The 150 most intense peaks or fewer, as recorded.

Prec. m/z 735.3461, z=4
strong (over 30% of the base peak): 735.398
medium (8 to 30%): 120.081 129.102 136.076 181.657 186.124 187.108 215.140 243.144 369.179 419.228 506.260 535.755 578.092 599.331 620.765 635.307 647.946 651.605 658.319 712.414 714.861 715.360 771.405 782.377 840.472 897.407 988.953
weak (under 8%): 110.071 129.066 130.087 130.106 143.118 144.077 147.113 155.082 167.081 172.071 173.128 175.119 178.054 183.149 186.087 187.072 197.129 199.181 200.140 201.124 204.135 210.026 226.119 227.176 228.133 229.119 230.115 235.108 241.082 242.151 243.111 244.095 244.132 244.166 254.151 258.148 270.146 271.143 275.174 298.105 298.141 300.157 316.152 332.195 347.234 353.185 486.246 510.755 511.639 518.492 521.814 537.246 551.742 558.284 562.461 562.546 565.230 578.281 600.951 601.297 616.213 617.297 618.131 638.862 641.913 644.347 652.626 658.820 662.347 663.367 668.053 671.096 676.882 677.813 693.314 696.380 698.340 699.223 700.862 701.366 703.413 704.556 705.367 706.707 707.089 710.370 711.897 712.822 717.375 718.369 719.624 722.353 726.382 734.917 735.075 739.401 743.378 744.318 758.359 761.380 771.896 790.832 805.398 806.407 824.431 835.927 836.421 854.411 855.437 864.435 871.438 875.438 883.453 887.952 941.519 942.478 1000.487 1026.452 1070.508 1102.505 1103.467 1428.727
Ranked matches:
- LEK(cm)EIETYHNLLEGGQEDFESSGAGK - 70%
- other - 30%
Neutral mass: 2937.355 Da
What each peak is:
y(1): 147.113
y(2): 204.135
y(3): 275.174
y(4): 332.195
y(5): 419.228
y(6): 506.260
y(7): 635.307
y(8): 782.377
y(9): 897.407
y(10): 1026.452
b(4): 558.284
b(9)(2+): 601.297
b(10)(2+): 658.319
b(11): 1428.727
b(11)(2+): 714.861
b(12)(2+): 771.405
b(13)(2+): 835.927
b(14)(2+): 864.435
y(1)-18: 129.102
y(1)-17: 130.087
y(2)-18: 186.124
y(2)-17: 187.108
y(3)-17: 258.148
y(7)-18: 617.297
b(7)-18: 883.453
b(14)-18(2+): 855.437
b(18)-17(2+): 1070.508
a(2): 215.140
int. GAG: 186.087
int. GGQ: 243.111
int. EGG: 244.095
int. LEG: 300.157
imm(H): 110.071
imm(F): 120.081
imm(Y): 136.076
y(1)-18+i: 130.106
b(10)(2+)+i: 658.820
b(11)(2+)+i: 715.360
b(13)(2+)+i: 836.421

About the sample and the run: The sample derives from Mus musculus. Conditions of this sample: material: keratinocytes; genotype: Cre-inducible TurboID-MAP3K1 transgenic. Protein cleavage by trypsin. Peptides were fragmented with HCD and the spectra were recorded on Orbitrap Eclipse.